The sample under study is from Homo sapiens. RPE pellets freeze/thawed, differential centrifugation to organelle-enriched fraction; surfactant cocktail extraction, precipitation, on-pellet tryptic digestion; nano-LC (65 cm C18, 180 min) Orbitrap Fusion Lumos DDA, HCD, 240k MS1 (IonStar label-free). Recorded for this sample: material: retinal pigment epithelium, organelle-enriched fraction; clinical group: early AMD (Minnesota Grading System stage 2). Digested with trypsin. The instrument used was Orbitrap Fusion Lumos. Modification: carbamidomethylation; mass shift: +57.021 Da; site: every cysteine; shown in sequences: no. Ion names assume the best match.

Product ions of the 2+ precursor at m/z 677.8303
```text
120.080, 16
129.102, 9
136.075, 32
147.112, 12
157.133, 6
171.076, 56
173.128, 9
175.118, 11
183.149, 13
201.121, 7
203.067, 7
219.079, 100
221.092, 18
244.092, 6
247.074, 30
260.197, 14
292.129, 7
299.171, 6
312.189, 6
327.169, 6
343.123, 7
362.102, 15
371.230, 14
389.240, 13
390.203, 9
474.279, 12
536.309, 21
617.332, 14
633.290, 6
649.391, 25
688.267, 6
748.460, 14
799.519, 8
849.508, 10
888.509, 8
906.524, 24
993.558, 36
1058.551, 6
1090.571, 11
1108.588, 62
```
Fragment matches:
* 147.112 = y1 +K
* 260.197 = y2 +I
* 389.240 = y3 +E
* 536.309 = y4 +F
* 649.391 = y5 +L
* 748.460 = y6 +V
* 849.508 = y7 +T
* 906.524 = y8 +G
* 993.558 = y9 +S
* 1108.588 = y10 +D
* 247.074 = b2 +DM
* 362.102 = b3 +D
* 129.102 = y1-H2O
* 371.230 = y3-H2O
* 888.509 = y8-H2O
* 1090.571 = y10-H2O
* 688.267 = b7-H2O
* 219.079 = a2
* 173.128 = internal TV-CO
* 201.121 = internal TV
* 203.067 = internal DS
* 390.203 = internal LFE
* 120.080 = imm(F)
Peptide candidates:
* DMDSGTVLFEIK, 99%
PTMs: none | Molecular formula: C59H95N13O21S | Precursor error: -1.9 ppm | Backbone bonds with an ion: 10 of 11 | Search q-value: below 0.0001 | From protein: Protein unc-119 homolog A (UNC119, Q13432) | Species: Homo sapiens | Observed mass: 1353.646 Da | Order not shown by the fragments: D1-M2